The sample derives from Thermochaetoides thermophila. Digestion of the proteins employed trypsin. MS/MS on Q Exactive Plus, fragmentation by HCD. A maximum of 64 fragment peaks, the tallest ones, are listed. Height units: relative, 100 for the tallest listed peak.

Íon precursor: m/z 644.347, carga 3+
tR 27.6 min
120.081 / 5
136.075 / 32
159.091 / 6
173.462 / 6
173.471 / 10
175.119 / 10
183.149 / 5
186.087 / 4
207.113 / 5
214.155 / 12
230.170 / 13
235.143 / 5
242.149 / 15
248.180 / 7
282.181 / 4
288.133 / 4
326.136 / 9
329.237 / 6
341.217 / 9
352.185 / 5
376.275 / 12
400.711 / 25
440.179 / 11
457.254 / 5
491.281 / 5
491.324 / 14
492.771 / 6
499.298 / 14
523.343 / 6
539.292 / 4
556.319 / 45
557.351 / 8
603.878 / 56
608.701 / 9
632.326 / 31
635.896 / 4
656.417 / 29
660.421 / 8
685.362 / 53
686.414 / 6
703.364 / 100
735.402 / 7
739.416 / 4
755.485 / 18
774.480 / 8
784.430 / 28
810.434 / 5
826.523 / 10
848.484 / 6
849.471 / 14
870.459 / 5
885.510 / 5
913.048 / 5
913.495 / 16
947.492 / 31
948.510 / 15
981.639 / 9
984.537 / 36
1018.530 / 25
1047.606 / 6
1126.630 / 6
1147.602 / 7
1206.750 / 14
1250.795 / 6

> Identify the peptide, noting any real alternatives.
(tmt)-VMGDAPIAYVEGPGGIR
Confidence: almost certain

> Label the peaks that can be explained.
b5 703.36 | y7 685.36 | y6 556.32 | b8 984.54 | imm(Y) 136.08 | b4 632.33 | y9 947.49 | y8 784.43 | y10 1018.53 | b7 913.50 | y5 499.30 | whole tag 230.17 | y1 175.12 | b9 1147.60 | b1 329.24 | a7 885.51 | int API 282.18 | y6-NH3 539.29

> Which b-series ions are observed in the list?
b1, b4, b5, b7, b8 and b9.

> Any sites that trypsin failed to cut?
None were missed.

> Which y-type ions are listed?
y1, y5, y6, y7, y8, y9 and y10.